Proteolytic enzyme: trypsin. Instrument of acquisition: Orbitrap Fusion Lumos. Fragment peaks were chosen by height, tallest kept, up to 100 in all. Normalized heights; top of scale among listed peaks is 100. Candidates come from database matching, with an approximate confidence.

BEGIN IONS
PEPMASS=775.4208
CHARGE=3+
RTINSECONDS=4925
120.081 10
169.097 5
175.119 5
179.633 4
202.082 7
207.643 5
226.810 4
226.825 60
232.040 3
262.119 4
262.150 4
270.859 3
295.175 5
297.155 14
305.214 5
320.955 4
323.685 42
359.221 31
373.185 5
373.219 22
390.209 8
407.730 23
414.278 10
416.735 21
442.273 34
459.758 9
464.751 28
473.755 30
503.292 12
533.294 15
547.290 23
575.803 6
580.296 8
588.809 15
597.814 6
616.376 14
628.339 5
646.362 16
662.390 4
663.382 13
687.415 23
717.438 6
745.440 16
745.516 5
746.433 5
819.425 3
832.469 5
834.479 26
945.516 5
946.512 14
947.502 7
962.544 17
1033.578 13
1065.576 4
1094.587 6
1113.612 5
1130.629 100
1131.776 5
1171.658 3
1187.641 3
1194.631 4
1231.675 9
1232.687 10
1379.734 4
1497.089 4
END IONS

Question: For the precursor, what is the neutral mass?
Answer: The expression (m/z − 1.00728) × 3 evaluates to 2323.241 Da.

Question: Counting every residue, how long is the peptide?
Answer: Number of residues: 18.

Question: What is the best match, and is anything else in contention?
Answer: [TMTpro]-HFGVSNFTPAQFALLQSR
How sure: secure, 99%

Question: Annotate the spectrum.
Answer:
y1+ 175.119
y2+ 262.150
y3+ 390.209
y4+ 503.292
y5+ 616.376
y6+ 687.415
y7+ 834.479
y8+ 962.544
y9+ 1033.578
y10+ 1130.629
y11+ 1231.675
b1+ 442.273
b2++ 295.175
b3+ 646.362
b3++ 323.685
b4+ 745.440
b4++ 373.219
b5+ 832.469
b5++ 416.735
b6+ 946.512
b6++ 473.755
b7++ 547.290
b8+ 1194.631
b8++ 597.814
b12++ 819.425
y3-NH3+ 373.185
y8-NH3+ 945.516
y10-NH3+ 1113.612
b5-H2O++ 407.730
b6-H2O++ 464.751
b8-H2O++ 588.809
a1+ 414.278
a4+ 717.438
PA internal 169.097
SN internal 202.082
NF internal 262.119
PAQ internal 297.155
immonium F 120.081
cleaved tag 305.214
y11+ isotope 1232.687

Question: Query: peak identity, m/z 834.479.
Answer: The peak at m/z 834.479 is assigned to y7+, which represents the last 7 residues (FALLQSR), charge 1+.